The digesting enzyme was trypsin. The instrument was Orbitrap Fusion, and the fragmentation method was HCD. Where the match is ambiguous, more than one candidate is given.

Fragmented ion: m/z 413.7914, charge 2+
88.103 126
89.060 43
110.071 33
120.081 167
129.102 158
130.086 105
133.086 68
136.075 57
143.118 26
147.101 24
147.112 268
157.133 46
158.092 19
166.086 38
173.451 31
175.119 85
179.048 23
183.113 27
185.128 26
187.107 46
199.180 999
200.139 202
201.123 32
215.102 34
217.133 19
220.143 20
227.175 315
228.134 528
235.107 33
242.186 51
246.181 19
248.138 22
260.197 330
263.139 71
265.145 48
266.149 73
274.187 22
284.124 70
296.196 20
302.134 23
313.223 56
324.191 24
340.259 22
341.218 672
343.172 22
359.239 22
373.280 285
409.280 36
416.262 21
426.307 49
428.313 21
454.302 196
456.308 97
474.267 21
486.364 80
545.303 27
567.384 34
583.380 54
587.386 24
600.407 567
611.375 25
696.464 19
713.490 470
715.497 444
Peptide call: ILNILLK (0.99)
Monoisotopic mass: 825.5688 Da
Intensity explained: 72%
Bond coverage: 6 of 6
Peak assignments: 199.18 [a2]; 341.22 [b3]; 600.41 [y5]; 228.13 [int(LN)]; 713.49 [y6]; 260.20 [y2]; 227.18 [b2]; 373.28 [y3]; 147.11 [y1]; 200.14 [int(LN-CO)]; 454.30 [b4]; 129.10 [y1-H2O]; 130.09 [y1-NH3]; 486.36 [y4]; 313.22 [a3]; 583.38 [y5-NH3]; 242.19 [y2-H2O]; 426.31 [a4]; 567.38 [b5]; 324.19 [b3-NH3]; 340.26 [int(ILL)]; 696.46 [y6-NH3]